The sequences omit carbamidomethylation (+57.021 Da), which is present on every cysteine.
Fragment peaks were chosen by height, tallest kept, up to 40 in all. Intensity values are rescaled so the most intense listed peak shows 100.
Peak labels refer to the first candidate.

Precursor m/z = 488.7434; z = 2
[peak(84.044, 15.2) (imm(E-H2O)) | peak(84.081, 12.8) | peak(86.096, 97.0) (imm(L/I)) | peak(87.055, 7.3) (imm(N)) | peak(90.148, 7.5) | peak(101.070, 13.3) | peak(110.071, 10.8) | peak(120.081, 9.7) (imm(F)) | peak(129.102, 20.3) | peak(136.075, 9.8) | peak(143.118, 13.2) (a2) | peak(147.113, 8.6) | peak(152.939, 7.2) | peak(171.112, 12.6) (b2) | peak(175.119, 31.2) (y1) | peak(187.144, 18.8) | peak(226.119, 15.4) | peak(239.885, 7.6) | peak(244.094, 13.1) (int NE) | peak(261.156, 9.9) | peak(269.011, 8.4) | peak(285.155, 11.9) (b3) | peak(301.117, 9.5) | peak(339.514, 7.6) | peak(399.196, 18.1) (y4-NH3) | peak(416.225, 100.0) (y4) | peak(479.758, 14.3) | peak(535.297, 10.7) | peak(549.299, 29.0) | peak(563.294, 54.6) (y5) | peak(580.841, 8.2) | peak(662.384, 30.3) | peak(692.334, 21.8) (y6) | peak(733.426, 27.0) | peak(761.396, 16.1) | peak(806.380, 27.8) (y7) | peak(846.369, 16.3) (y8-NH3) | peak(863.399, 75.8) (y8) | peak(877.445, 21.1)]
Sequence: LGNEFPGSR
Confidence: probable, 90%
Next best: none close
Modifications: none | Theoretical neutral mass: 975.4774 Da | Error: -5.3 ppm | Source protein: Uncharacterized protein (TGME49_275490, S8EZ80) | Precursor neutral mass: 975.472 Da

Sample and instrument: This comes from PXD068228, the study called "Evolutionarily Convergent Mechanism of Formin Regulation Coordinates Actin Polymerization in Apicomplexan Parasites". Sample from Toxoplasma gondii ME49. Experimental condition: strain: ME49; extract: in-gel tryptic digest. Proteins were digested with trypsin. The instrument was Orbitrap Eclipse.